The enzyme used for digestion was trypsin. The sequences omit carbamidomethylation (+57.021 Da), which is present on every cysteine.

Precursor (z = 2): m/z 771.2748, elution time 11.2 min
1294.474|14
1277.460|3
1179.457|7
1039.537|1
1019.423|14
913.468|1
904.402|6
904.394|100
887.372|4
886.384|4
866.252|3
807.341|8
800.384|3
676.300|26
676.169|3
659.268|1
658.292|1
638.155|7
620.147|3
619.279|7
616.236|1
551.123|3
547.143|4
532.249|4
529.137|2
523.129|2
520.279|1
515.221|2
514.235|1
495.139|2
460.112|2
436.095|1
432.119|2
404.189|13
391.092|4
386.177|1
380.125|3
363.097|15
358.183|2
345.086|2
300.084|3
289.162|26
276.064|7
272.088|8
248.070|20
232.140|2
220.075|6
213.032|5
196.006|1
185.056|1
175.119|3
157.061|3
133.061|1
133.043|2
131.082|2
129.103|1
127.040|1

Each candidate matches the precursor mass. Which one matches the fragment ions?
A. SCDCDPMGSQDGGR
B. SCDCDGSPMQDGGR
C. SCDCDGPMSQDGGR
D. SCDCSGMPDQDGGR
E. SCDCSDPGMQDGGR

A (SCDCDPMGSQDGGR).

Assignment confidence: 99%
Marked peaks: 175.119: y1+ | 232.140: y2+ | 289.162: y3+ | 404.189: y4+ | 532.249: y5+ | 619.279: y6+ | 676.300: y7+ | 807.341: y8+ | 904.394: y9+ | 1019.423: y10+ | 1179.457: y11+ | 1294.474: y12+ | 248.070: b2+ | 363.097: b3+ | 523.129: b4+ | 638.155: b5+ | 866.252: b7+ | 386.177: y4-H2O+ | 514.235: y5-H2O+ | 515.221: y5-NH3+ | 658.292: y7-H2O+ | 659.268: y7-NH3+ | 886.384: y9-H2O+ | 887.372: y9-NH3+ | 1277.460: y12-NH3+ | 345.086: b3-H2O+ | 620.147: b5-H2O+ | 220.075: a2+ | 276.064: CD internal | 391.092: DCD internal | 436.095: CDC internal | 551.123: CDCD internal | 616.236: PMGSQD internal | 133.043: imm. C(cam)